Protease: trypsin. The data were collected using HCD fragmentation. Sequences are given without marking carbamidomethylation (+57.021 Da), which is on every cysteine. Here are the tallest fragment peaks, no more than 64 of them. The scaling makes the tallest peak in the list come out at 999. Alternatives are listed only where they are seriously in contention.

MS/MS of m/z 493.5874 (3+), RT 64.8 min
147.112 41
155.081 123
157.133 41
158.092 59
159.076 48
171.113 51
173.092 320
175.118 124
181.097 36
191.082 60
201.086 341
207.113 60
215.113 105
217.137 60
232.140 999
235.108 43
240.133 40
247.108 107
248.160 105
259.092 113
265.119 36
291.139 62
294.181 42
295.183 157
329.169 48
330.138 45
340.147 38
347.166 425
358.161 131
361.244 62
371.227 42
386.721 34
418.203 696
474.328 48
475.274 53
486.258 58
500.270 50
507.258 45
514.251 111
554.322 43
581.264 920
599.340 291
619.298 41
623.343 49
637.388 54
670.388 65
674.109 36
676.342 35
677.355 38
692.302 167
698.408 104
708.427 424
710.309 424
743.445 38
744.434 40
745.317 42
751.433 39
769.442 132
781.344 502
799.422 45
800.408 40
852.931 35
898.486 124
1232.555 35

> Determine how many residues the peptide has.
Residues: 13.

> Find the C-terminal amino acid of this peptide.
Arginine, symbol R.

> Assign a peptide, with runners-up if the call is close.
LKEEVVAEYADGR (99%)

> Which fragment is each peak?
175.12 y1 +R, 232.14 y2 +G, 347.17 y3 +D, 418.20 y4 +A, 581.26 y5 +Y, 291.14 y5(2+), 710.31 y6 +E, 781.34 y7 +A, 371.23 b3 +LKE, 500.27 b4 +E, 599.34 b5 +V, 698.41 b6 +V, 769.44 b7 +A, 898.49 b8 +E, 158.09 y1-NH3, 215.11 y2-NH3, 330.14 y3-NH3, 692.30 y6-H2O, 751.43 b7-H2O, 171.11 int VA, 173.09 int AE-CO, 201.09 int AE, 207.11 int YA-CO, 235.11 int YA, 259.09 int EE, 340.15 int EEV-H2O, 358.16 int EEV, 486.26 int KEEV

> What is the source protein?
Signal peptide peptidase SppA (B9G79_13295, A0A1Z3NAH7, Bdellovibrio bacteriovorus), residues 206 to 218.